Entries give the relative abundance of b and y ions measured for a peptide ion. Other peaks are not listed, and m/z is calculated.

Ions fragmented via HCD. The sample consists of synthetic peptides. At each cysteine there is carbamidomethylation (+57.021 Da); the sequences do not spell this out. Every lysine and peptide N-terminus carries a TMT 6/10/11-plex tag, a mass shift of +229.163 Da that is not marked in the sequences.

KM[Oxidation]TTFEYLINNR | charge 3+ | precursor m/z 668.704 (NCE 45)
175.1190: 100 = y1
289.1619: 25 = y2
294.2177: 27 = b1(2+)
367.7354: 4 = b2(2+)
403.2048: 30 = y3
418.2592: 5 = b3(2+)
468.7831: 11 = b4(2+)
516.2889: 36 = y4
542.3173: 9 = b5(2+)
587.4281: 18 = b1
606.8386: 34 = b6(2+)
629.3729: 34 = y5
688.3702: 5 = b7(2+)
792.4363: 68 = y6
835.5112: 4 = b3
921.4789: 27 = y7
1068.5472: 36 = y8
1169.5950: 61 = y9
1270.6426: 16 = y10

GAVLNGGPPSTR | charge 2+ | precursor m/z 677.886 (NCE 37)
175.1190: 12 = y1
276.1666: 2 = y2
287.1917: 6 = b1
358.2288: 15 = b2
457.2972: 25 = b3
460.2514: 1 = y4
557.3042: 6 = y5
570.3813: 18 = b4
614.3256: 3 = y6
671.3471: 100 = y7
741.4457: 1 = b6
785.3900: 2 = y8
798.4671: 8 = b7
898.4741: 2 = y9
997.5425: 1 = y10

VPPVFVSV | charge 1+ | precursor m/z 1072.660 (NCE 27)
329.2386: 20 = b1
426.2914: 3 = b2
622.4125: 8 = b4
647.3763: 1 = y6
744.4291: 100 = y7
769.4810: 7 = b5
868.5494: 10 = b6
955.5814: 3 = b7

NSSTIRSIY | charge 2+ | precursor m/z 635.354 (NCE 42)
182.0812: 8 = y1
295.1652: 3 = y2
344.2131: 23 = b1
431.2452: 19 = b2
444.7587: 33 = b6(2+)
488.2747: 12 = b7(2+)
518.2772: 33 = b3
538.2984: 9 = y4
544.8167: 7 = b8(2+)
619.3249: 100 = b4
651.3824: 8 = y5
732.4089: 32 = b5
752.4301: 6 = y6
839.4622: 11 = y7
926.4942: 17 = y8